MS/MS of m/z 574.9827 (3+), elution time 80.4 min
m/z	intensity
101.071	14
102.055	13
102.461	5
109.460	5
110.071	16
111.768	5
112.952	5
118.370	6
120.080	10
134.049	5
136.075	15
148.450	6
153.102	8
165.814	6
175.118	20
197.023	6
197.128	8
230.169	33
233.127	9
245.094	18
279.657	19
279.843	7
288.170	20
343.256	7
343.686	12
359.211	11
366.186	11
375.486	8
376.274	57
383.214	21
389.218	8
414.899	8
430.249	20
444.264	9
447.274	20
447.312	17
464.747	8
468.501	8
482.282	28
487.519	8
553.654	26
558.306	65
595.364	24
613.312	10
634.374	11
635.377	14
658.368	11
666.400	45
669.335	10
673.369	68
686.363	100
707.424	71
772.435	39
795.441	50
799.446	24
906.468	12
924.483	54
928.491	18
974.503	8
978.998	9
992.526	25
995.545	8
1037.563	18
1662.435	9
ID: [TMT6plex]-EAQQLEEALVHAR [confident, 99%]
Calculated mass: 1721.9263 Da
Source protein: Myosin tail domain-containing protein (CGNL1, A0ABI7Y6B5)
Protein positions: 864-876
Taxon: Felis catus
Assigned peaks: imm(Q) at 101.071 | imm(E) at 102.055 | imm(H) at 110.071 | y1 at 175.118 | tag ion at 230.169 | y4-NH3++ at 233.127 | b1 at 359.211 | y3-NH3 at 366.186 | y3 at 383.214 | y7-H2O++ at 389.218 | b2 at 430.249 | y4 at 482.282 | b3 at 558.306 | y5 at 595.364 | a4 at 658.368 | y6 at 666.400 | b4-NH3 at 669.335 | b4 at 686.363 | y7 at 795.441 | b5 at 799.446 | y8-H2O at 906.468 | y8 at 924.483 | b6 at 928.491 | y9 at 1037.563

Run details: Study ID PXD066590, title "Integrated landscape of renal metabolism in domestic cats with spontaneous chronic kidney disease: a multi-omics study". Sample species: Felis catus. The sample: material: kidney medulla. The proteins underwent trypsin digestion. Instrument of acquisition: Orbitrap Fusion Lumos.